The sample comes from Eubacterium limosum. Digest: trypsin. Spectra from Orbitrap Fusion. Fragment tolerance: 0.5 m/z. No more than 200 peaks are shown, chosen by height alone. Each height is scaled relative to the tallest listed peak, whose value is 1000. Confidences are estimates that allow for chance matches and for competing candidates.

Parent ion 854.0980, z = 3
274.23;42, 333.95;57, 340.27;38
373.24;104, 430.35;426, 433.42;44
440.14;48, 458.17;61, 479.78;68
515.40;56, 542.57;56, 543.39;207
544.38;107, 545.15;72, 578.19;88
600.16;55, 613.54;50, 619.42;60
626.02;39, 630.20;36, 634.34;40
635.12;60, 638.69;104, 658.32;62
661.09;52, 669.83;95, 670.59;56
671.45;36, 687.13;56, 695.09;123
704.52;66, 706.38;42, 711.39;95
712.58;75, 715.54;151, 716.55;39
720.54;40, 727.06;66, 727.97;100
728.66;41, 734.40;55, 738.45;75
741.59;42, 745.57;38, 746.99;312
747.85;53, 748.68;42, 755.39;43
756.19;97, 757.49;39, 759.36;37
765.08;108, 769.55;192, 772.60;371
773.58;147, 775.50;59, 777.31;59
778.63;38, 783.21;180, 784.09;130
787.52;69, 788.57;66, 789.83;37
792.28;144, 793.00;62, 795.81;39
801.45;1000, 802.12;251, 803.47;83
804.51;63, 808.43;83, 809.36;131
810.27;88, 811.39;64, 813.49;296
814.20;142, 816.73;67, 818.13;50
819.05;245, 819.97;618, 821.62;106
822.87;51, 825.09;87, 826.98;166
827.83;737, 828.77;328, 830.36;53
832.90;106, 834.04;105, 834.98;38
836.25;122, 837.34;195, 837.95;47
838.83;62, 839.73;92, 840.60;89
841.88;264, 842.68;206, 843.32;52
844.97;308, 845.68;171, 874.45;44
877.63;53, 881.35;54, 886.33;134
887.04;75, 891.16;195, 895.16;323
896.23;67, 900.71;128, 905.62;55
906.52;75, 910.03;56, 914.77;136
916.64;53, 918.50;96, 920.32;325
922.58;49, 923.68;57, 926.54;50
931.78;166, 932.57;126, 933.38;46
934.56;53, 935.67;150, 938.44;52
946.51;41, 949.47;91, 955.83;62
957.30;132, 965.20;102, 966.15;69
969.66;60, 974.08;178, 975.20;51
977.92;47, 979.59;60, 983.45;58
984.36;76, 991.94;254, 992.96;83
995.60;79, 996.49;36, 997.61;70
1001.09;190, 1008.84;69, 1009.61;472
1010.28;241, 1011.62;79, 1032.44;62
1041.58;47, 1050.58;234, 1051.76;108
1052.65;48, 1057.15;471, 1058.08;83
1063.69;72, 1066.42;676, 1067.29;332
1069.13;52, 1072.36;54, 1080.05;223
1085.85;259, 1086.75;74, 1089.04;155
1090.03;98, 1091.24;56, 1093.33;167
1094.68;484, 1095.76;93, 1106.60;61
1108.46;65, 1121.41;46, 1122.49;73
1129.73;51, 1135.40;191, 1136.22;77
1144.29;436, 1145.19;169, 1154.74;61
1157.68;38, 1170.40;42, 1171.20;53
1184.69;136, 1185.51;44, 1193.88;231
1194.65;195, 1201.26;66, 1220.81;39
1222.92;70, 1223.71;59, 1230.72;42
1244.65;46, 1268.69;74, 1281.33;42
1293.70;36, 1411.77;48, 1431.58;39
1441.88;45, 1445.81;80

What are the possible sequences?
DTILTHC[Carbamidomethyl]NAGALATADYGTALGVVR (confidence 99%)

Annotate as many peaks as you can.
[(274.23, "y2"), (373.24, "y3"), (430.35, "y4"), (543.39, "y5"), (669.83, "b13^2"), (715.54, "y7"), (716.55, "y7+i"), (746.99, "b15-18^2"), (756.19, "b15^2"), (772.60, "y8"), (773.58, "y8+i"), (803.47, "y17^2"), (813.49, "b16^2 or a7"), (895.16, "b17^2"), (935.67, "y9"), (965.20, "b19-18^2"), (974.08, "b19^2"), (1050.58, "y10"), (1051.76, "y10+i"), (1057.15, "b21-18^2"), (1066.42, "b21^2"), (1094.68, "b22^2"), (1144.29, "b23^2"), (1154.74, "b11"), (1193.88, "b24^2"), (1293.70, "y13")]

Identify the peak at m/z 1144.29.
It is b23^2 at m/z 1144.29: the first 23 residues (DTILTHCNAGALATADYGTALGV), charge 2+.

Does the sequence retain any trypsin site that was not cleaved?
It has none.

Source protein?
Methylthioribose-1-phosphate isomerase (mtnA, A0ABT5UPQ8), residues 149 to 173.

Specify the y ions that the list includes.
y2, y3, y4, y5, y7, y8, y9, y10, y13 and y17.